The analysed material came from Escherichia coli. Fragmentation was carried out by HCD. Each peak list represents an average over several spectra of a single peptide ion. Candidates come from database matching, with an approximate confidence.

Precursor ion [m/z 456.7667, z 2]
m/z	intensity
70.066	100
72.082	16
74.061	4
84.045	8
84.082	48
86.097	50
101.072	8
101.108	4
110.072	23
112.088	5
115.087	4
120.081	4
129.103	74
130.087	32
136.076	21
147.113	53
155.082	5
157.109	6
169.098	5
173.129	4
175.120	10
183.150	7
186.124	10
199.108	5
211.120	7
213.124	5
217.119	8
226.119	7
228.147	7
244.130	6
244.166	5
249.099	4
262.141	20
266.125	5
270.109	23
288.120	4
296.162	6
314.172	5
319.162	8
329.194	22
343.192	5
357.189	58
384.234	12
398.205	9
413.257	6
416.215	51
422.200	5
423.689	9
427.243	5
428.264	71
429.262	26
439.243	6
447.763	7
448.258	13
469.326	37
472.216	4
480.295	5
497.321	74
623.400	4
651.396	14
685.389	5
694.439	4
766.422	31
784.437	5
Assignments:
147.113 y1+ +K
262.141 y2+ +D
319.162 y3+ +G
416.215 y4+ +P
685.389 y7+ +VGL
228.147 b2+ +RA
384.234 b4+ +VG
497.321 b5+ +L
651.396 b7+ +PG
766.422 b8+ +D
129.103 y1-H2O+
130.087 y1-NH3+
244.130 y2-H2O+
398.205 y4-H2O+
211.120 b2-NH3+
480.295 b5-NH3+
469.326 a5+
623.400 a7+
447.763 precursor-H2O++
448.258 precursor-NH3++
155.082 internal PG
270.109 internal PGD
70.066 P immonium
72.082 V immonium
84.082 K-NH3 immonium
86.097 L/I immonium
101.108 K immonium
112.088 R-NH3 immonium
Peptide: RAVGLPGDK
Confidence: confident, 99%
Runners-up: none in contention
Chemical formula: C39H69N13O12 | Theoretical neutral mass: 911.5189 Da | Protein match: Signal peptidase I (lepB, P00803) | Stretches of unproven order: R1-A2, V3-G4